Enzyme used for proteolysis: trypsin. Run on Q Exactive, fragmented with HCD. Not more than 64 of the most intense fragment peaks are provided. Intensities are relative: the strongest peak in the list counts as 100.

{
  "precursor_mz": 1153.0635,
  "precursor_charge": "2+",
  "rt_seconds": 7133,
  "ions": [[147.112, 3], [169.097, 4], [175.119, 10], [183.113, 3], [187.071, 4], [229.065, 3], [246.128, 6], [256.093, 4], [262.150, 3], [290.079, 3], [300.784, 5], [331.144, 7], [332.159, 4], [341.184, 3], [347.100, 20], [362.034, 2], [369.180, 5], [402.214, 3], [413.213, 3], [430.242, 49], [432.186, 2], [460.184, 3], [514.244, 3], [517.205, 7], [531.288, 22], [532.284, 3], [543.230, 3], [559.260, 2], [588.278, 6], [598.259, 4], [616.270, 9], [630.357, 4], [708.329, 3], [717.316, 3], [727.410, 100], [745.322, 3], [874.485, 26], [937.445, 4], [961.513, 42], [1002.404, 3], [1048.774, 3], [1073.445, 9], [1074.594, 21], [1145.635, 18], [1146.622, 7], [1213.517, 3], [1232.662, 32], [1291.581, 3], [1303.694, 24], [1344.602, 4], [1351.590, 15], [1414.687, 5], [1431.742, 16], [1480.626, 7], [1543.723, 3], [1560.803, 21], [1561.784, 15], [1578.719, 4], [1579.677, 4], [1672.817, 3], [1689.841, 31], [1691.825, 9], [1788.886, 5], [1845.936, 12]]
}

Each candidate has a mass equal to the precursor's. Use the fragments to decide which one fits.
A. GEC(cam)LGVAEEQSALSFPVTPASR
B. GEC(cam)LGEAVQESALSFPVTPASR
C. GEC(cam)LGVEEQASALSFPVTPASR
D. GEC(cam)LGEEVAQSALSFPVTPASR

Answer: C

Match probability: 99%
What each peak is: 169.097 = internal PA, 175.119 = y1, 187.071 = b2, 262.150 = y2, 290.079 = internal EC(cam), 331.144 = internal C(cam)LG, 332.159 = internal SFP, 347.100 = b3, 413.213 = y4-NH3, 430.242 = y4, 460.184 = b4, 517.205 = b5, 531.288 = y5, 588.278 = a6, 598.259 = b6-H2O, 616.270 = b6, 630.357 = y6, 727.410 = y7, 745.322 = b7, 874.485 = y8, 961.513 = y9, 1002.404 = b9, 1073.445 = b10, 1074.594 = y10, 1145.635 = y11, 1213.517 = b12-H2O, 1232.662 = y12, 1303.694 = y13, 1344.602 = b13, 1431.742 = y14, 1560.803 = y15, 1578.719 = b15, 1672.817 = y16-NH3, 1689.841 = y16, 1788.886 = y17, 1845.936 = y18